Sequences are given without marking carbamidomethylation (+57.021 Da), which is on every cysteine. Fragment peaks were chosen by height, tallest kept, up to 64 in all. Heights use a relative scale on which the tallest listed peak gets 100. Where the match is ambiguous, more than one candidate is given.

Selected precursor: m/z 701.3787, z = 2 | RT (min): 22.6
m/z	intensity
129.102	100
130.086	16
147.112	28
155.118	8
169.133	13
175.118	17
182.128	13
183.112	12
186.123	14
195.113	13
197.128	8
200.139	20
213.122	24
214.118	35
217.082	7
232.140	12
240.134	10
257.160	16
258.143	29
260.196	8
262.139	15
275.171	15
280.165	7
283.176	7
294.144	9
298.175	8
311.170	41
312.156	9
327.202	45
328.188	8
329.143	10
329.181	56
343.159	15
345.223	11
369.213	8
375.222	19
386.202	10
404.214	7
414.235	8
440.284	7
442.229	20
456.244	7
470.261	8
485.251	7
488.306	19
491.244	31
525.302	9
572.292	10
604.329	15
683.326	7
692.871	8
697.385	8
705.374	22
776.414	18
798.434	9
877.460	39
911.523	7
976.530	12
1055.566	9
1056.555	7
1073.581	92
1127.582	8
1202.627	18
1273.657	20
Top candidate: KAEPVTATLSEQK
ID confidence: 0.99
Modifications: none; Theoretical neutral mass: 1400.7511 Da; Backbone bonds with an ion: 12 of 12; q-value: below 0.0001; Protein's organism: Mus musculus; Stretches of unproven order: none
What each peak is:
y1-H2O: 129.10
y10: 1073.58
b3: 329.18
b3-H2O: 311.17
y8: 877.46
y4: 491.24
y2-NH3: 258.14
y1: 147.11
y6: 705.37
b2: 200.14
y12: 1273.66
y11: 1202.63
y7: 776.41
y2-H2O: 257.16
y1-NH3: 130.09
y2: 275.17
y5: 604.33
internal PV-CO: 169.13
b2-H2O: 182.13
b2-NH3: 183.11
y9: 976.53
y3-H2O: 386.20
b8: 798.43
y10-H2O: 1055.57
b3-NH3: 312.16
b5: 525.30
internal PV: 197.13
b7: 697.39
p-NH3^2: 692.87
b11: 1127.58
internal PVT: 298.18
internal PVTAT: 470.26
internal PVTA: 369.21
internal SE: 217.08
y10-NH3: 1056.56
b9: 911.52
internal PVT-H2O: 280.17
y3: 404.21

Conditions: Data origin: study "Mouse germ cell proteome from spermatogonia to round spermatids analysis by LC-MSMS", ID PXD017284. This one is from Mus musculus. Sample details: material: male germ cells; time: round spermatids; fraction: fraction 1. Protease used: trypsin. Instrument and fragmentation method: Q Exactive HF, HCD.